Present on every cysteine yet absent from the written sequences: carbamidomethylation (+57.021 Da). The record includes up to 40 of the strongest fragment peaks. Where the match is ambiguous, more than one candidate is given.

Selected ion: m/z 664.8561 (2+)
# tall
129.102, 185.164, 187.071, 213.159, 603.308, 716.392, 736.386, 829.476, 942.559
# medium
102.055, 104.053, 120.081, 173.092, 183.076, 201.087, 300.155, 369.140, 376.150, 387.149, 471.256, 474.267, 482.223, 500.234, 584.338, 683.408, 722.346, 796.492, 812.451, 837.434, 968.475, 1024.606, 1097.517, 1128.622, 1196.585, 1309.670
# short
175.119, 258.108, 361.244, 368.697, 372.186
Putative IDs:
1. EAGELILEAVER (high, 99%)
Modifications: none | Formula: C57H97N15O21 | Intensity explained: 48% | Bond coverage: 8 of 11 | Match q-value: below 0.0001 | Precursor neutral mass: 1327.698 Da
What each peak is: {"y1": 175.119, "y4": 474.267, "y5": 603.308, "y6": 716.392, "y7": 829.476, "y8": 942.559, "y10": 1128.622, "b2": 201.087, "b3": 258.108, "b4": 387.149, "b5": 500.234, "y7-NH3": 812.451, "b2-H2O": 183.076, "b4-H2O": 369.140, "b5-H2O": 482.223, "b8-H2O": 837.434, "a1": 102.055, "a2": 173.092, "int(GE)": 187.071, "int(GEL)": 300.155}
Probable second peptide in the scan: VLAGDKVLVEMTPYDLTK, 3+, precursor 664.69. Ions: b2 213.159, y3 361.244, b6 584.338, b7 683.408, y6 736.386, b8 796.492, y8 968.475, b10 1024.606, y9 1097.517, y10 1196.585, y11 1309.670

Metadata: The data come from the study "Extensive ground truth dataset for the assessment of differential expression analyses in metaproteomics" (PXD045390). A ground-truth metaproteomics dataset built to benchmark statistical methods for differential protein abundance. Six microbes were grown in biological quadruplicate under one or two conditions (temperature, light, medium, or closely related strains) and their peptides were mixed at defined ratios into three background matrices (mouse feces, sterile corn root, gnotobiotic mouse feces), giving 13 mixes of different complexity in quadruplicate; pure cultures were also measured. Proteins were proteolysed with trypsin. Which instrument and fragmentation? Orbitrap Exploris 480 and HCD.